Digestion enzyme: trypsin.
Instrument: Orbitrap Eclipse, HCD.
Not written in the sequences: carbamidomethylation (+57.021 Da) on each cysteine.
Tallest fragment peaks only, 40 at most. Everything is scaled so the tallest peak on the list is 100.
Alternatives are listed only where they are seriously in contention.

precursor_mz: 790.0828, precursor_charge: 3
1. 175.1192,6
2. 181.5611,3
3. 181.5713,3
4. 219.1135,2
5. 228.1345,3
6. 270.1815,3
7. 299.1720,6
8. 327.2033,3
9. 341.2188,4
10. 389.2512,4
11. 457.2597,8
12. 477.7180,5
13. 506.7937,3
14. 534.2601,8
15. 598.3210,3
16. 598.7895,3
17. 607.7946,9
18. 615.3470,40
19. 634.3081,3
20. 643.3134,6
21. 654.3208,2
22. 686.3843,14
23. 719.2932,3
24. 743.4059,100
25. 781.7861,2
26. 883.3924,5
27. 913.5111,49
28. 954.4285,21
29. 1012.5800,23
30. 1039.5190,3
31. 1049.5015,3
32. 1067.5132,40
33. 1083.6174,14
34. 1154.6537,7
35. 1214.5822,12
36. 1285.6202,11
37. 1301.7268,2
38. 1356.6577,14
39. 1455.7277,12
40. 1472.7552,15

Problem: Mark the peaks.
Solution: 175.1192 [y1]; 389.2512 [y3]; 615.3470 [y5]; 686.3843 [y6]; 743.4059 [y7]; 913.5111 [y8]; 457.2597 [y8++]; 1012.5800 [y9]; 506.7937 [y9++]; 1083.6174 [y10]; 1154.6537 [y11]; 1301.7268 [y12]; 654.3208 [b7]; 883.3924 [b9]; 954.4285 [b10]; 477.7180 [b10++]; 1067.5132 [b11]; 534.2601 [b11++]; 1214.5822 [b12]; 607.7946 [b12++]; 1285.6202 [b13]; 643.3134 [b13++]; 1356.6577 [b14]; 1455.7277 [b15]; 598.3210 [y5-NH3]; 299.1720 [y5-H2O++]; 1049.5015 [b11-H2O]; 598.7895 [b12-H2O++]; 634.3081 [b13-H2O++]; 1039.5190 [a11]; 219.1135 [internal FA]; 228.1345 [internal K(ac)G]; 270.1815 [internal VK(ac)]; 327.2033 [internal VK(ac)G]; 341.2188 [internal AVK(ac)]

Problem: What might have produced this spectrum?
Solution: SASIASHNDALFAAVK(ac)GAPETIR
ID confidence: almost certain

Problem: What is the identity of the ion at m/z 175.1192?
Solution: The peak at m/z 175.1192 is assigned to y1, which represents the last residue (R), charge 1+.